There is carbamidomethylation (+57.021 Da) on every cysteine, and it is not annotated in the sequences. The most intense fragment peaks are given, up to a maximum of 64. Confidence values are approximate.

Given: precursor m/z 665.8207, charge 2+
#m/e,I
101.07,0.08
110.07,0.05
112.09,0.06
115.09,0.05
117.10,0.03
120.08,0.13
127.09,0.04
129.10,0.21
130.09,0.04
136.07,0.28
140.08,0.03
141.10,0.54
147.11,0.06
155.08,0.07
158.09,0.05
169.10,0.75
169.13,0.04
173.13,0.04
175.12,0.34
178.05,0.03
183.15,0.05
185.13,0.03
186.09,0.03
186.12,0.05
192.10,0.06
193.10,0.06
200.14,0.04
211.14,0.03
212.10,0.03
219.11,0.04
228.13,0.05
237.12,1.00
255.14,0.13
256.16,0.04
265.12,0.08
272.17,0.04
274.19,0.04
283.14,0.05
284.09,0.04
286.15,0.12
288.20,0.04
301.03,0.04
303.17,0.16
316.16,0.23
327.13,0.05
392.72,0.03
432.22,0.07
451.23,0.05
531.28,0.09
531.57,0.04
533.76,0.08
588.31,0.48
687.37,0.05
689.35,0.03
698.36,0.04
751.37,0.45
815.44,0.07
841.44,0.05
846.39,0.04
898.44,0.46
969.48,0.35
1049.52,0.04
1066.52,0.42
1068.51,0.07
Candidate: TYPAFYGVEGAR
Est. probability: 99%
Alternative assignments: nothing close
Chemical formula: C62H87N15O18
Intensity explained: 74%
Taxon: Nitrospira moscoviensis
Observed mass: 1329.627 Da
Order not fixed by the main ion series: T1-Y2, G10-A11
Interpreted peaks:
- imm. R-17, 112.09
- imm. F, 120.08
- imm. Y, 136.07
- int. PA-28, 141.10
- y(1)-17, 158.09
- int. PA, 169.10
- y(1), 175.12
- int. AF, 219.11
- a(2), 237.12
- b(2), 265.12
- y(3)-17, 286.15
- y(3), 303.17
- int. PAF, 316.16
- y(4), 432.22
- y(5), 531.28
- y(10)(2+), 533.76
- y(6), 588.31
- y(7), 751.37
- y(8), 898.44
- y(9), 969.48
- y(10), 1066.52

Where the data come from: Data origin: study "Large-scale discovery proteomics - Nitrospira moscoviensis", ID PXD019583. The sample analysed here came from Nitrospira moscoviensis. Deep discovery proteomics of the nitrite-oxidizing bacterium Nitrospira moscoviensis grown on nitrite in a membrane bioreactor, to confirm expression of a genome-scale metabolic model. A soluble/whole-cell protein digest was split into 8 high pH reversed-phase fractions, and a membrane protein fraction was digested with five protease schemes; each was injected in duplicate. The sample: run type: fraction series; strain: M-1; genome: NZ_CP011801.1; material: cells; medium: NOB mineral salts medium with nitrite; setting: membrane bioreactor, steady state; extract: soluble protein fraction, high pH reversed-phase fractionated; fraction: high pH fraction 4. The proteins were cleaved with trypsin. Acquisition instrument: Q Exactive.